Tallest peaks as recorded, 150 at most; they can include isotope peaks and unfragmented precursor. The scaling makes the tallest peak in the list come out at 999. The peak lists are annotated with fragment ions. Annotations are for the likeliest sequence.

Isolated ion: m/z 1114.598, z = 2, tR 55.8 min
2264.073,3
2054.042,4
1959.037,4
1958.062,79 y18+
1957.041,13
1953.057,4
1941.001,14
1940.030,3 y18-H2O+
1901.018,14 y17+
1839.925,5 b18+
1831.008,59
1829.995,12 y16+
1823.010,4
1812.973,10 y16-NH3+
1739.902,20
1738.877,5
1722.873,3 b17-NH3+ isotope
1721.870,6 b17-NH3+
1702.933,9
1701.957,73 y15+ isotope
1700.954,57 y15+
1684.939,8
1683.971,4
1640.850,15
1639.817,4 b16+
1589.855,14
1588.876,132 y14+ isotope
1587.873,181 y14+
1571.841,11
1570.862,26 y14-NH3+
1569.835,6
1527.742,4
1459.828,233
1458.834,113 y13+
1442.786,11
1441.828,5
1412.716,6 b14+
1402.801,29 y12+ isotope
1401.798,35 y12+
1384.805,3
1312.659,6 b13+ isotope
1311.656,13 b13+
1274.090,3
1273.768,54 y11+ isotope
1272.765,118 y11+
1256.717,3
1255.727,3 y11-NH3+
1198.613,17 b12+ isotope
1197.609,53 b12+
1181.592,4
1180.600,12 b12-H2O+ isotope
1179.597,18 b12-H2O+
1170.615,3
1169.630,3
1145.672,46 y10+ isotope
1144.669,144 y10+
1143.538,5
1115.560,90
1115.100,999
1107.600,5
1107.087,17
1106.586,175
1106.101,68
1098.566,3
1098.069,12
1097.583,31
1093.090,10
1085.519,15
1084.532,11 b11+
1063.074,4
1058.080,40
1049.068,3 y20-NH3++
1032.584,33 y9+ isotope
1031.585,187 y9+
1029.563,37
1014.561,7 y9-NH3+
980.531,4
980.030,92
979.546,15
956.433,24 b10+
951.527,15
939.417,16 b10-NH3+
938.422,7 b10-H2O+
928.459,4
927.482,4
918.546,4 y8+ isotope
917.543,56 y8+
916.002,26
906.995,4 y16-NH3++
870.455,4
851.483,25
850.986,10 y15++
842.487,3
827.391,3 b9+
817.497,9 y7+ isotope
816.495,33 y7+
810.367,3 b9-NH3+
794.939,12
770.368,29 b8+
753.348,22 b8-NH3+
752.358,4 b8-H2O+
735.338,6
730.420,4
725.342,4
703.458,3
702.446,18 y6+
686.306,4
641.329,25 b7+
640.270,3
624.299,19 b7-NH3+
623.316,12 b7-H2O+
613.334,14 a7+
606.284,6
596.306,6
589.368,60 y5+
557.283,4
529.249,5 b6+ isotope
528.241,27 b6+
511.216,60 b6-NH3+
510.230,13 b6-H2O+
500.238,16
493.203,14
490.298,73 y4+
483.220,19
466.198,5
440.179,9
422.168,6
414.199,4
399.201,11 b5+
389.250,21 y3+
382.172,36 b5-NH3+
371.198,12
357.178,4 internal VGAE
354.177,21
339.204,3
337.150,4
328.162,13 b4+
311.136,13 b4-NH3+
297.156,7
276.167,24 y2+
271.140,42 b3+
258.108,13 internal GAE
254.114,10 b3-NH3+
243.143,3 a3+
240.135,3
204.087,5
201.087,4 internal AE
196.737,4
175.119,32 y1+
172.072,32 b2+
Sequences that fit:
  NGVGAEIEGEKINTNIVTLTR - very high
Theoretical neutral mass: 2227.1808 Da
Matched intensity: 50%
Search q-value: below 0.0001
Protein match: Fructose-1,6-bisphosphatase (SMACR_03433, A0A8S8ZIH3)
Organism: Sordaria macrospora
Stretches of unproven order: N1-G2

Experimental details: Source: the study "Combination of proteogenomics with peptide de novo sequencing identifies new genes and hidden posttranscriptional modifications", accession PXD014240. Species of origin: Sordaria macrospora. Experimental condition: strain: R19027 (wild type); genotype: wild type; genome: PRJNA391581; material: mycelium; time: 7 days; medium: BMM liquid medium; method: trypsin digestion, pH 8. Proteolytic enzyme: trypsin.